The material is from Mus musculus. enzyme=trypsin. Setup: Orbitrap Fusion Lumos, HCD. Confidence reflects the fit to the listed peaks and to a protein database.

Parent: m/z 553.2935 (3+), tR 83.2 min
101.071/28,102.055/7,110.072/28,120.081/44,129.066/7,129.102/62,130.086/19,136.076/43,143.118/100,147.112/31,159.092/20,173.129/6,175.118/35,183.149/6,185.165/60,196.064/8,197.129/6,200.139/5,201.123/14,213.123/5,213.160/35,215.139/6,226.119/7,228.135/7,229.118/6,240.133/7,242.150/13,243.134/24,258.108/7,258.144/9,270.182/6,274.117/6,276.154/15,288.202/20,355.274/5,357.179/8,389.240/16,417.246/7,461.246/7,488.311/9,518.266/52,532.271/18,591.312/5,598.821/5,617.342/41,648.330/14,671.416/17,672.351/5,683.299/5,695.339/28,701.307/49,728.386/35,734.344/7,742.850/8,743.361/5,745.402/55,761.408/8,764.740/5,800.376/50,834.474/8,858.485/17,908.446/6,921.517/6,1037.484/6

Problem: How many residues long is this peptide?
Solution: 14 residues.

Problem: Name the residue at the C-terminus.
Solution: Lysine, symbol K.

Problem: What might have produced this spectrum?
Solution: KQEEADVIQEVLEK, 0.99

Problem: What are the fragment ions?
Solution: {"y1": 147.112, "y2": 276.154, "y3": 389.240, "y4": 488.311, "y5": 617.342, "y6": 745.402, "y7": 858.485, "b6": 701.307, "b7": 800.376, "y1-H2O": 129.102, "y1-NH3": 130.086, "y2-H2O": 258.144, "y6-NH3": 728.386, "b2-NH3": 240.133, "b2-H2O++": 120.081, "b6-H2O": 683.299, "Q immonium": 101.071, "E immonium": 102.055}

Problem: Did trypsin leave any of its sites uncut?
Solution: 1 left uncut: after K1.

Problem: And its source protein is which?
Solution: Midasin (Mdn1, A2ANY6), residues 1308 to 1321.

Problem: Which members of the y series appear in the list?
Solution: y1, y2, y3, y4, y5, y6 and y7.

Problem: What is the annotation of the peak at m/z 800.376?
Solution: The ion b7 accounts for m/z 800.376: the first 7 residues (KQEEADV), charge 1+.